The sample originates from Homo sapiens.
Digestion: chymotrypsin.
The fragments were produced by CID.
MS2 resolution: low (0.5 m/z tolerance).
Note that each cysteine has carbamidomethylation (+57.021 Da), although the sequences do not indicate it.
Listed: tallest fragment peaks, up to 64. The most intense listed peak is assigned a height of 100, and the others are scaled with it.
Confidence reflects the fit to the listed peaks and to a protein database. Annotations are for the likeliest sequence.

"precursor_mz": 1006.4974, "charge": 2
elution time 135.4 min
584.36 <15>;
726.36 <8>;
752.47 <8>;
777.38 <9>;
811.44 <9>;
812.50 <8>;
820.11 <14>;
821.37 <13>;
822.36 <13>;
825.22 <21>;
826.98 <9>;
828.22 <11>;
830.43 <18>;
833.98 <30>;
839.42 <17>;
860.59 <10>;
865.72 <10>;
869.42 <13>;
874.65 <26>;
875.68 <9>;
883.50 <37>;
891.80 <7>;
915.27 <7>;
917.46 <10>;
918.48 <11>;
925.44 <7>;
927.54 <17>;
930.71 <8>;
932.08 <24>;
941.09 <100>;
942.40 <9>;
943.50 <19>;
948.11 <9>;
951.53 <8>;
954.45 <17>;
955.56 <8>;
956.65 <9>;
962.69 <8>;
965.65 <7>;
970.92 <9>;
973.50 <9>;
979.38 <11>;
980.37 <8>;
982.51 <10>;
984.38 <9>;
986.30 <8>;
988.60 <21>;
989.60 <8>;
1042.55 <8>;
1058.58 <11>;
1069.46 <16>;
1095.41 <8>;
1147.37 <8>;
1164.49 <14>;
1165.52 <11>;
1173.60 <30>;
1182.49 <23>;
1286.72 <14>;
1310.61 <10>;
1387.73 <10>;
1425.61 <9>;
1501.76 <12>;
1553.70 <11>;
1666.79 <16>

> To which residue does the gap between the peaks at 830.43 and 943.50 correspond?
They sit 113.07 apart, and that matches leucine or isoleucine (L/I) (residue mass 113.08).

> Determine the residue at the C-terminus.
Leucine or isoleucine, L/I.

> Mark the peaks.
830.43 -> y7, 943.50 -> y8 +L, 1058.58 -> y9 +D, 1173.60 -> y10 +D, 1286.72 -> y11 +I, 1387.73 -> y12 +T, 1501.76 -> y13 +N, 726.36 -> b6, 839.42 -> b7 +I, 954.45 -> b8 +D, 1069.46 -> b9 +D, 1182.49 -> b10 +L, 1310.61 -> b11 +K, 1425.61 -> b12 +D, 1553.70 -> b13 +Q, 777.38 -> b13^2, 1666.79 -> b14 +I, 883.50 -> b15^2 +V, 941.09 -> b16^2 +D, 925.44 -> y8-18, 821.37 -> b7-18, 1164.49 -> b10-18, 811.44 -> a7, 955.56 -> b8 iso1

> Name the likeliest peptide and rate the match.
SPYYNTIDDLKDQIVDL
Probability: 0.99
Next best: -

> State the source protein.
Keratin, type I cytoskeletal 9 (KRT9, P35527), residues 202 to 218.

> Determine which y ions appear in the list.
y7, y8, y9, y10, y11, y12 and y13.

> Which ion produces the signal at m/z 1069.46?
The signal at m/z 1069.46 corresponds to b9, namely the first 9 residues (SPYYNTIDD), charge 1+.